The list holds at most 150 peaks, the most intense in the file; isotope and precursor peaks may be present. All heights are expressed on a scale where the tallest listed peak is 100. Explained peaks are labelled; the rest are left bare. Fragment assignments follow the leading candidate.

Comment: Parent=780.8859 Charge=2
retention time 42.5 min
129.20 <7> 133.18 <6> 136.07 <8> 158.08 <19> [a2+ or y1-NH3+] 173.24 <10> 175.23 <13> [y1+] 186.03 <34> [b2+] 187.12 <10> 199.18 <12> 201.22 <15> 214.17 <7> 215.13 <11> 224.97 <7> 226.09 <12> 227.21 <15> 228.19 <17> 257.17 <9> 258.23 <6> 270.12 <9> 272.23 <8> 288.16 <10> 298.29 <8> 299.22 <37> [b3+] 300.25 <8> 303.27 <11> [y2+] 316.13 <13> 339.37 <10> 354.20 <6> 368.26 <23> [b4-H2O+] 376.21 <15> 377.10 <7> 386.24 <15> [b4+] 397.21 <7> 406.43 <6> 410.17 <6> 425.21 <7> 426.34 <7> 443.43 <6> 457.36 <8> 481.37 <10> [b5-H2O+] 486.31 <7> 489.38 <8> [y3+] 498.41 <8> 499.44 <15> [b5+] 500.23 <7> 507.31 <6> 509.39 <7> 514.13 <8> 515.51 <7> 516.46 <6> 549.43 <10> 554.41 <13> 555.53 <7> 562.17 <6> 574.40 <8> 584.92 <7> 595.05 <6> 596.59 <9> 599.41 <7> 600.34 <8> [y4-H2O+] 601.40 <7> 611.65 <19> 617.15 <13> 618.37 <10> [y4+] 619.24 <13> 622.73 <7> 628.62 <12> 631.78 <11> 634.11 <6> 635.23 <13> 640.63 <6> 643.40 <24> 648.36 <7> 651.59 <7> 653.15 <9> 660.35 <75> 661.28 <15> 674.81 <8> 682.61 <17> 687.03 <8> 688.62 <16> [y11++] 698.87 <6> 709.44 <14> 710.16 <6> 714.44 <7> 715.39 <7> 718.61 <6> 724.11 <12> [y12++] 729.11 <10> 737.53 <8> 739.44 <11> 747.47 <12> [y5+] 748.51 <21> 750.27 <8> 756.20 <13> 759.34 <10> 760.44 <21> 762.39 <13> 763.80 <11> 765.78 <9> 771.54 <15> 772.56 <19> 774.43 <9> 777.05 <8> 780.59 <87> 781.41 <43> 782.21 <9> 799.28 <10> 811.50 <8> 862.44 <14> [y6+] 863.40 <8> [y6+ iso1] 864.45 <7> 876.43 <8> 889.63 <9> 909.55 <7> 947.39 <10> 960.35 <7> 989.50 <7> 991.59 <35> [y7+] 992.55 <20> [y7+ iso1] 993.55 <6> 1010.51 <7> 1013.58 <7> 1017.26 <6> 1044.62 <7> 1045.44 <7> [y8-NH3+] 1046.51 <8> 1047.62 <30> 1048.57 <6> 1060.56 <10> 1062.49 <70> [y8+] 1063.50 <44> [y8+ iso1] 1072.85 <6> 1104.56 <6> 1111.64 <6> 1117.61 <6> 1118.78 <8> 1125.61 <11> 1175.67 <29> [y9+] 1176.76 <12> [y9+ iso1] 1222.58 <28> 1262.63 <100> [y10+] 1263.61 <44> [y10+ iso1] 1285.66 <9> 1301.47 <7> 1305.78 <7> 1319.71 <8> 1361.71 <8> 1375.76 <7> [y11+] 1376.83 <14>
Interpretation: NAISIAEDEEWKR
Confidence: secure, 99%
Chemical formula: C67H105N19O24
Precursor mass error: -0.5 ppm
Cleavages seen: 12 of 12
Source protein: Cytochrome P450 3A7 (CYP3A7, P24462)
Taxon: Homo sapiens
Stretches of unproven order: none

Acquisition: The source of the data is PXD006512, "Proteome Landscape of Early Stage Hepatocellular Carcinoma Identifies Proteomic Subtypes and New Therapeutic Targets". This sample is of Homo sapiens origin. Cleavage enzyme: trypsin. Measured on Orbitrap Fusion (HCD). Fragments were measured at unit resolution, so match them within 0.5 m/z.